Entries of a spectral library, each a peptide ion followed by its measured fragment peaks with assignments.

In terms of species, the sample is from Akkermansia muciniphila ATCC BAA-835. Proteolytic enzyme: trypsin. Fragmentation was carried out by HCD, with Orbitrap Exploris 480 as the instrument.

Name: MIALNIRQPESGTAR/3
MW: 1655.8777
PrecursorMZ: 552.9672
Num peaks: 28
104.053 8 imm. M
157.134 1 internal IA-CO
172.115 9
175.119 2 y1
185.129 2 internal IA
217.137 36 a2
245.132 8 b2
299.171 1 internal ALN
316.169 4 b3
491.258 4 y5
501.260 3 y9(2+)
557.801 3 y10(2+)
568.360 1
606.310 2 y11-NH3(2+)
614.823 15 y11(2+)
620.306 1 y6
671.365 19 y12(2+)
684.878 1
696.415 2
697.878 2 y13-H2O(2+)
698.370 4 y13-NH3(2+)
706.884 100 y13(2+)
717.352 5 y7
763.426 17 y14(2+)
768.422 1
845.416 2 y8
922.512 2
984.490 2 y9-NH3
Confidence: 99%

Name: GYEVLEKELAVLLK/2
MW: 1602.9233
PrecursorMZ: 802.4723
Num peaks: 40
102.055 16 imm. E
110.071 20
120.081 19
129.102 99 y1-H2O
130.086 22 y1-NH3
136.076 29 imm. Y
147.113 51 y1
157.134 11
193.097 61 a2
201.124 17
221.092 67 b2
260.197 51 y2
350.135 100 b3
373.281 36 y3
421.210 14 a4
449.203 45 b4
472.349 14 y4
541.337 14
543.387 16 y5
562.285 17 b5
566.798 12 b10(2+)
578.369 18 y10(2+)
627.907 33 y11(2+)
654.429 11
656.474 14 y6
691.328 16 b6
692.436 19
783.461 26
785.525 31
896.549 17
913.615 46 y8
948.468 18 b8
1038.537 11
1042.653 65 y9
1061.556 18 b9
1132.586 48 b10
1155.733 74 y10
1231.656 52 b11
1254.805 20 y11
1344.741 28 b12
Confidence: 99%